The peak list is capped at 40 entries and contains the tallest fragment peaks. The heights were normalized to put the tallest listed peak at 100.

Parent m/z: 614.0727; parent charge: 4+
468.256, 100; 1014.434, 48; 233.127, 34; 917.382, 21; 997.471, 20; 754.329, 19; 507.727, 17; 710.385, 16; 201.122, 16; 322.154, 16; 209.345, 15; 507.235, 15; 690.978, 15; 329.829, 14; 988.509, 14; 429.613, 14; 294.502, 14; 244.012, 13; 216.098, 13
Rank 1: LSQSLFVTLREDPADAEIPSHK
Match probability: 0.60
Peak annotations: y4 at 468.256; y6 at 710.385; b2 at 201.122; int(PSH) at 322.154

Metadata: Species in the dataset: Synechococcus sp. and Picosynechococcus sp. PCC 7002. Sample details: strain: PCC 7002; material: cells; medium: A+ medium, 37 °C, continuous light; treatment: biotin-phenol 2.5 mM 30 min then H2O2 10 mM 1 min (APEX2 labelling); extract: streptavidin enrichment of biotinylated proteins, on-bead trypsin digest. The digest was prepared with trypsin. Data acquired on Q Exactive HF-X. Charge deconvolution was applied to those fragments whose charge was readable.